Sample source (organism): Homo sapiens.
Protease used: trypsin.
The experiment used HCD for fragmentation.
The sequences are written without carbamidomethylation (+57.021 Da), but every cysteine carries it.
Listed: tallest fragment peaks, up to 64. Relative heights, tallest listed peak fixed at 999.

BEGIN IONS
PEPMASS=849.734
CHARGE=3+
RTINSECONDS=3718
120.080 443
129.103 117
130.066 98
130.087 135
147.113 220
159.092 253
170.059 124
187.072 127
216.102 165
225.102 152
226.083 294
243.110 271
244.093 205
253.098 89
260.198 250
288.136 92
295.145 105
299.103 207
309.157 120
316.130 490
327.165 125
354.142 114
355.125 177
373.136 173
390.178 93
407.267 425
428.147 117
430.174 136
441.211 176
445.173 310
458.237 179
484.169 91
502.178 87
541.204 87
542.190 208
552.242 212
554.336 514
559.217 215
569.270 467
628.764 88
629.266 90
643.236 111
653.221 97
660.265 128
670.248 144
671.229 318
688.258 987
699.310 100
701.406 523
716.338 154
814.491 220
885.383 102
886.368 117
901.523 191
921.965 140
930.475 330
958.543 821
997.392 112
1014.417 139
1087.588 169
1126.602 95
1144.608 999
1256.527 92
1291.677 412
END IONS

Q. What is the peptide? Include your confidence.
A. WEENEPTQNQFGEGSLFFFLK
Conf.: 0.99
Could also be: none

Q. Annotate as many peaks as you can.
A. 120.080 [imm(F)]; 129.103 [y1-H2O]; 130.087 [y1-NH3]; 147.113 [y1]; 159.092 [imm(W)]; 187.072 [GE internal]; 226.083 [EN-H2O internal]; 243.110 [QN internal]; 244.093 [EN internal]; 260.198 [y2]; 288.136 [a2]; 295.145 [FF internal]; 309.157 [PTQ-H2O internal]; 316.130 [b2]; 327.165 [PTQ internal]; 355.125 [EEN-H2O internal]; 373.136 [EEN internal]; 390.178 [NQF internal]; 407.267 [y3]; 441.211 [PTQN internal]; 445.173 [b3]; 502.178 [EENE internal]; 541.204 [b4-H2O]; 542.190 [b4-NH3]; 554.336 [y4]; 559.217 [b4]; 569.270 [PTQNQ internal]; 660.265 [a5]; 670.248 [b5-H2O]; 671.229 [b5-NH3]; 688.258 [b5]; 701.406 [y5]; 716.338 [PTQNQF internal]; 814.491 [y6]; 886.368 [b7]; 901.523 [y7]; 921.965 [y16-NH3++]; 930.475 [y16++]; 958.543 [y8]; 997.392 [b8-NH3]; 1014.417 [b8]; 1087.588 [y9]; 1126.602 [y10-H2O]; 1144.608 [y10]; 1256.527 [b10]; 1291.677 [y11]

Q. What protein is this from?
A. Armadillo repeat-containing X-linked protein 3 (ARMCX3, Q9UH62), residues 318 to 338.

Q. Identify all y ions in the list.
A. y1, y2, y3, y4, y5, y6, y7, y8, y9, y10, y11 and y16.

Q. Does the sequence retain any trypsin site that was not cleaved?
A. Missed cleavages: none.

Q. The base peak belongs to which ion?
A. m/z 1144.608, ion y10, the last 10 residues (GEGSLFFFLK), charge 1+.